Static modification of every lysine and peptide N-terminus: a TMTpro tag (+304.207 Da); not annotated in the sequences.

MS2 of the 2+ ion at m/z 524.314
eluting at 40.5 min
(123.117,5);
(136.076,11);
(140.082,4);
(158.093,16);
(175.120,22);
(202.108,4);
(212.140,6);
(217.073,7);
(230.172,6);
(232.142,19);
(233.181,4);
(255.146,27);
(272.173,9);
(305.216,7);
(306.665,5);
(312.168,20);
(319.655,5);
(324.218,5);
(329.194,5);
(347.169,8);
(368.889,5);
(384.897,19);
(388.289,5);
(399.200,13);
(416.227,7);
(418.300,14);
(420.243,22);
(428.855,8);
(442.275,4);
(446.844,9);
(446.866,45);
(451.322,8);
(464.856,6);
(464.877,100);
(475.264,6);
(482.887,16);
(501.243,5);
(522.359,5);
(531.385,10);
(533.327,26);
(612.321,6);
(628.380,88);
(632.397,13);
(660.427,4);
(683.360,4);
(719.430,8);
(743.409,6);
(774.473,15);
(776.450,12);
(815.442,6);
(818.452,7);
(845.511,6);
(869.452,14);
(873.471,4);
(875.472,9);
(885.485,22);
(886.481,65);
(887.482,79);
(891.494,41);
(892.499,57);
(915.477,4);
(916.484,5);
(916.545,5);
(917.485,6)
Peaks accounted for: 175.120 -> y1, 272.173 -> y2, 329.194 -> y3, 416.227 -> y4, 628.380 -> y6, 420.243 -> b1, 533.327 -> b2, 632.397 -> b3, 719.430 -> b4, 776.450 -> b5, 158.093 -> y1-NH3, 255.146 -> y2-NH3, 312.168 -> y3-NH3, 399.200 -> y4-NH3, 305.216 -> cleaved tag
Rank 1: DIVSGPR (secure, 99%)
Modified residues: only the fixed ones | Monoisotopic mass: 1046.6045 Da | Bond coverage: 6 of 6 | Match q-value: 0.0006 | Observed mass: 1046.613 Da | Order taken from the database: none

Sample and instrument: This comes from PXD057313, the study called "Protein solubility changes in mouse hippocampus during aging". The sample originates from Mus musculus. Conditions of this sample: run type: fraction series; material: hippocampus; fraction: 34. Digestion was done with trypsin. Acquired on Orbitrap Exploris 480 with HCD.